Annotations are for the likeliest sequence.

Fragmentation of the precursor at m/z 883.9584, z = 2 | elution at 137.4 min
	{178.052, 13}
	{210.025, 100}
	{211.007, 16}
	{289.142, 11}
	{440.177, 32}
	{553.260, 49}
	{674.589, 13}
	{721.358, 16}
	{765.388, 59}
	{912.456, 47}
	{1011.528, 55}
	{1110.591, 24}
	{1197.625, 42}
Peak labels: {"765.388": "y7", "912.456": "y8", "1011.528": "y9", "1110.591": "y10", "1197.625": "y11", "440.177": "b4-17", "553.260": "b5-17"}
Likeliest peptide: QDVNLSVVFPGTYATR
Probability: 90%
Formula: C79H123N21O25; Monoisotopic mass: 1765.8999 Da; Mass error: +1.3 ppm; Backbone bonds with an ion: 5 of 15; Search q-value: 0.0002

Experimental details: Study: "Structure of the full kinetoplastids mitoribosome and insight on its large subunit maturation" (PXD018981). The study covers Leishmania tarentolae and Trypanosoma cruzi cruzi. The peptides come from proteins digested with trypsin. The peptides were measured on Q Exactive.